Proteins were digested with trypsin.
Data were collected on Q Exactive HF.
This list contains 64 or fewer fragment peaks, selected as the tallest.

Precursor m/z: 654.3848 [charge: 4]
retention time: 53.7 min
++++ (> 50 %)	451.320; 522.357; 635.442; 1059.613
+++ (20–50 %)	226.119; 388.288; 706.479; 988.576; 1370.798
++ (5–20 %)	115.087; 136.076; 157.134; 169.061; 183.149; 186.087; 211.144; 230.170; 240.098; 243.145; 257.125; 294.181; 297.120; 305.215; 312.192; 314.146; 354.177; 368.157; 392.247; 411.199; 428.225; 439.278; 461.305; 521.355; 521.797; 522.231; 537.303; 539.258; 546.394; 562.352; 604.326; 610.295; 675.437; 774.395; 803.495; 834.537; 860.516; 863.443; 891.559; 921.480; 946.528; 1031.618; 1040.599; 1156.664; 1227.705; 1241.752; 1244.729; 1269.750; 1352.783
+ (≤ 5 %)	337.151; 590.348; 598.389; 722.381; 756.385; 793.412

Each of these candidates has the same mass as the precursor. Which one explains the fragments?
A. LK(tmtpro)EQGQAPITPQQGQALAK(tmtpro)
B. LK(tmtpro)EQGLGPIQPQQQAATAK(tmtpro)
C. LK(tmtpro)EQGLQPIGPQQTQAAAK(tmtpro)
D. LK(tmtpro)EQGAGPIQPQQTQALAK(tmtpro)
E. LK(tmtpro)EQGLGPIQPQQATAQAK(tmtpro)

It is A, LK(tmtpro)EQGQAPITPQQGQALAK(tmtpro). b and y ions matched: 16 for A, 6 for B, 6 for C, 10 for D and 6 for E.

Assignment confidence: secure
Fragment assignments:
451.320 y1
522.357 y2
635.442 y3
706.479 y4
834.537 y5
891.559 y6
1244.729 y9
546.394 b2
675.437 b3
803.495 b4
860.516 b5
988.576 b6
1059.613 b7
1156.664 b8
1269.750 b9
1370.798 b10
1227.705 y9-NH3
521.797 b7-NH3²⁺
1352.783 b10-H2O
1031.618 a7
1241.752 a9
183.149 internal PI-CO
186.087 internal QG
211.144 internal PI
226.119 internal PQ
257.125 internal QQ
294.181 internal PIT-H2O
312.192 internal PIT
314.146 internal QGQ
354.177 internal PQQ
411.199 internal PQQG
537.303 internal PITPQ
539.258 internal PQQGQ
562.352 internal K(tmtpro)E
610.295 internal PQQGQA
305.215 intact tag